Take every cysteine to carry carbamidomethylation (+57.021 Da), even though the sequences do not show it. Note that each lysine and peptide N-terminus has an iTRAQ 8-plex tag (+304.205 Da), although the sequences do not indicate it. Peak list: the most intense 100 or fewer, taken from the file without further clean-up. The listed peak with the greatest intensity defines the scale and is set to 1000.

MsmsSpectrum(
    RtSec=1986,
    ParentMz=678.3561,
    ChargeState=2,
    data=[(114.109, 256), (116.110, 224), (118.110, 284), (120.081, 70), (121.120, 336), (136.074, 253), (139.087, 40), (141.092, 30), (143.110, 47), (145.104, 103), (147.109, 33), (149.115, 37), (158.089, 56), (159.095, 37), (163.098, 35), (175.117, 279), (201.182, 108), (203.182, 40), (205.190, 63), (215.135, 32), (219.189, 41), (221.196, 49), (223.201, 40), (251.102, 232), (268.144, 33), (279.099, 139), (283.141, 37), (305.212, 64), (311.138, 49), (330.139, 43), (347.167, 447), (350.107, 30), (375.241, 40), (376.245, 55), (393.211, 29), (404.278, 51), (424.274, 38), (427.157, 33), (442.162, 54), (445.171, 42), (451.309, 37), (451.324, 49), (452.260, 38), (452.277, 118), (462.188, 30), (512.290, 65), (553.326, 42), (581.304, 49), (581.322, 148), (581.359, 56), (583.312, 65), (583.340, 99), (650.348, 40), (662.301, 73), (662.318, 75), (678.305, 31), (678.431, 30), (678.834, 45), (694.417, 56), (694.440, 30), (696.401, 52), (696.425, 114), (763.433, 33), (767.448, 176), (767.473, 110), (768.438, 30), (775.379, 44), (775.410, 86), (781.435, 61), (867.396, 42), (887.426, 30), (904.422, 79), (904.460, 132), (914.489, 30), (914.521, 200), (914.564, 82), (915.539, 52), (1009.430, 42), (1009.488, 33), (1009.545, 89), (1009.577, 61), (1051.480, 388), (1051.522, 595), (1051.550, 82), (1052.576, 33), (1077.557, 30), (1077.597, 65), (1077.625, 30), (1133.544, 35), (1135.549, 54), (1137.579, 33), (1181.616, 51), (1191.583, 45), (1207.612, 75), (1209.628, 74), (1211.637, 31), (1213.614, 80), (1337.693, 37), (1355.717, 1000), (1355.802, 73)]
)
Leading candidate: FEISIDGDR
P(correct): 99%
Mods: only the fixed ones
Chemical formula: C52[13C]7H94N15[15N]O20
Theoretical neutral mass: 1354.7035 Da
Intensity explained: 30%
Bond coverage: 7 of 8
Measured neutral mass: 1354.698 Da
Assigned peaks: 114.109 -> tag reporter, 116.110 -> tag reporter, 118.110 -> tag reporter, 121.120 -> tag reporter, 158.089 -> y1-NH3, 175.117 -> y1, 305.212 -> whole tag, 330.139 -> y3-NH3, 347.167 -> y3, 445.171 -> y4-NH3, 452.277 -> b1, 462.188 -> y4, 553.326 -> a2, 581.322 -> b2, 662.318 -> y6, 694.417 -> b3, 763.433 -> b4-H2O, 775.379 -> y7, 781.435 -> b4, 887.426 -> y8-NH3, 904.422 -> y8, 1009.545 -> b6, 1181.616 -> b8

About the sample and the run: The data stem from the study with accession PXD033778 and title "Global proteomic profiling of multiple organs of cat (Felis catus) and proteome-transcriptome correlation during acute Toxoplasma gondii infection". The biological material was derived from Felis catus. The proteins underwent trypsin digestion. Measurements were performed with TripleTOF 5600 as the instrument.